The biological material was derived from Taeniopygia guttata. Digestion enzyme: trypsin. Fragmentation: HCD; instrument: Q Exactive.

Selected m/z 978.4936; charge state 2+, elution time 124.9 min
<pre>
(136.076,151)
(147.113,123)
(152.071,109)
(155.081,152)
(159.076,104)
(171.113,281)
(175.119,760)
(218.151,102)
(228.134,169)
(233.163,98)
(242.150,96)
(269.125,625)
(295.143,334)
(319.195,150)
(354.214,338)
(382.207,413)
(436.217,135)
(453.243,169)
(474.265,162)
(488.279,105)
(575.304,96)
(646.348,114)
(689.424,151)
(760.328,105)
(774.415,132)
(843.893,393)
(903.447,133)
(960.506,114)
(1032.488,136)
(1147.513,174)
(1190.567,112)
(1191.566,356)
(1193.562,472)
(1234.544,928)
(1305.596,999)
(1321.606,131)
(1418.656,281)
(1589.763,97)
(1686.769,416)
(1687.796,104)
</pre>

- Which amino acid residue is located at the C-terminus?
  Arginine (R)

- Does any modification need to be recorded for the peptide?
  No, none.

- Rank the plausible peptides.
  LGVPGNLASDEEQATGLER (confident, 99%)

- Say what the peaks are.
  PG internal at 155.08 | AS internal at 159.08 | b2 at 171.11 | y1 at 175.12 | NL internal at 228.13 | PGN internal at 269.13 | PGNL internal at 382.21 | PGNLA internal at 453.24 | y4 at 474.27 | y5 at 575.30 | y6 at 646.35 | y7 at 774.42 | y16 2+ at 843.89 | y8 at 903.45 | y9 at 1032.49 | y10 at 1147.51 | y11 at 1234.54 | y12 at 1305.60 | y13 at 1418.66 | y15 at 1589.76 | y16 at 1686.77

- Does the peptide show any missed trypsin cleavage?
  Zero missed sites.